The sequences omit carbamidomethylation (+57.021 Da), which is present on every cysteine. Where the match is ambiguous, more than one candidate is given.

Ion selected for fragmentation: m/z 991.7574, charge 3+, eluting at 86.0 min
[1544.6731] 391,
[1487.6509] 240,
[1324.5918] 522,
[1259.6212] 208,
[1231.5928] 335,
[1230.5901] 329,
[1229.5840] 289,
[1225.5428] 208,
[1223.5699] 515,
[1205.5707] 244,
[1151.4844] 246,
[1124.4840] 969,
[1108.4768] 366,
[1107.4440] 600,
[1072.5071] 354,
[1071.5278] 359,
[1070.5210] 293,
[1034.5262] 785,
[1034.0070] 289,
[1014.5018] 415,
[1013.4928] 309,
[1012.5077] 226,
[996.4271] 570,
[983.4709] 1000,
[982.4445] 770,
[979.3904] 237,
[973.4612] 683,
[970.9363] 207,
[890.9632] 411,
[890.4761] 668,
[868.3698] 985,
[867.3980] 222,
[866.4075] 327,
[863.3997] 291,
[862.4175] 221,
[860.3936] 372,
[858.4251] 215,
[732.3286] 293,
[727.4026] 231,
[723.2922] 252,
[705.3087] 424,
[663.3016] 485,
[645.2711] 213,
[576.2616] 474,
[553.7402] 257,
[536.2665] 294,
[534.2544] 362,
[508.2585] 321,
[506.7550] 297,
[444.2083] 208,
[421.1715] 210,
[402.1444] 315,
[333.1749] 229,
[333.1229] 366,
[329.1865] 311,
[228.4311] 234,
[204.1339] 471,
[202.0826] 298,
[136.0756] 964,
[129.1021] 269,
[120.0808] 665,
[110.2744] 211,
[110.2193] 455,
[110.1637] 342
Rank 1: NSMSFSGPVEDMFGYTVQQYENEEGK (0.99)
PTMs: none
Molecular formula: C128H185N31O47S2
Monoisotopic mass: 2972.2481 Da
Error: +0.8 ppm
Matched intensity: 41%
Bonds covered: 14 of 25
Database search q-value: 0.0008
From protein: Integrin alpha-1 (Itga1, P18614)
Species: Rattus norvegicus
Measured neutral mass: 2972.250 Da
Assignments:
120.0808 → immonium F
129.1021 → y1-H2O
136.0756 → immonium Y
202.0826 → b2
204.1339 → y2
333.1229 → b3
333.1749 → y3
402.1444 → b4-H2O
421.1715 → int(QYE)
444.2083 → y4-H2O
553.7402 → y9-H2O²⁺
576.2616 → y5
705.3087 → y6
868.3698 → y7
979.3904 → y8-NH3
996.4271 → y8
1107.4440 → y9-NH3
1124.4840 → y9
1151.4844 → b11
1223.5699 → y10
1324.5918 → y11
1487.6509 → y12
1544.6731 → y13

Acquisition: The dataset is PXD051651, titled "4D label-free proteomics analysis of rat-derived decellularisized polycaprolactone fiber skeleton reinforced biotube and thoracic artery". The specimen is from Rattus norvegicus. Experimental condition: material: decellularized polycaprolactone fiber reinforced biotube. The proteins were cleaved with trypsin. Fragmentation was carried out by HCD, with Orbitrap Fusion as the instrument.